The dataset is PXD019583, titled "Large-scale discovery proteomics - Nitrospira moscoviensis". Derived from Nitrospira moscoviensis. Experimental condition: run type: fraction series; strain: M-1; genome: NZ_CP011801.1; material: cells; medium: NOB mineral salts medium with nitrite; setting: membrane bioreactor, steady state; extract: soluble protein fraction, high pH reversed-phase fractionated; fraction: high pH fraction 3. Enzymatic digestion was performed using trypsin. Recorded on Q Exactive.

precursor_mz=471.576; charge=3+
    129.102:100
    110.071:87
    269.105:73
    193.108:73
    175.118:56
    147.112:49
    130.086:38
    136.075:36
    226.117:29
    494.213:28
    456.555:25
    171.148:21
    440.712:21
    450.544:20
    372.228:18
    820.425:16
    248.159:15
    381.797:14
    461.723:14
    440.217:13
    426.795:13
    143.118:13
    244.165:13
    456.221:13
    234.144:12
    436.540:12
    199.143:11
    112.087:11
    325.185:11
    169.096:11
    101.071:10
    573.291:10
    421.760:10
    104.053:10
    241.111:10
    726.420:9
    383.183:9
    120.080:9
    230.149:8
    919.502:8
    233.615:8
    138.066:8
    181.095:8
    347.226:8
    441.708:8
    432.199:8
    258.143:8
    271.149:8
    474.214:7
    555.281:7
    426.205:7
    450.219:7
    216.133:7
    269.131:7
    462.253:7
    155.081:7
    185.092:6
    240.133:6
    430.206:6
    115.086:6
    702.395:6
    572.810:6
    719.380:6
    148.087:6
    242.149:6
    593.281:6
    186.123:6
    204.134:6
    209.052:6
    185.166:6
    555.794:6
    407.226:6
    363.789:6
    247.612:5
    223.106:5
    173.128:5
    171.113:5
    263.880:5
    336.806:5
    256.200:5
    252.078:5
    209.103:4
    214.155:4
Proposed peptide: HMPQVTEKDVTK
Estimated confidence: near certain
Modifications: none | Formula: C60H101N17O20S | Calculated mass: 1411.7129 Da | Intensity explained: 40% | Source protein: Corrinoid adenosyltransferase (yvqK, A0A0K2GBC6) | Organism: Nitrospira moscoviensis | Measured neutral mass: 1411.706 Da | Residues whose order the peaks leave open: H1-M2, P3-Q4, T6-K8
Peak identities:
m/z 101.07: Q immonium
m/z 104.05: M immonium
m/z 110.07: H immonium
m/z 129.10: y1-H2O
m/z 130.09: y1-NH3
m/z 147.11: y1
m/z 230.15: y2-H2O
m/z 241.11: a2
m/z 247.61: b4 2+
m/z 248.16: y2
m/z 269.11: b2
m/z 325.19: int(PQV)
m/z 347.23: y3
m/z 456.22: int(MPQV)
m/z 462.25: y4
m/z 474.21: int(TEKD)
m/z 494.21: b4
m/z 572.81: y10 2+
m/z 593.28: b5
m/z 919.50: y8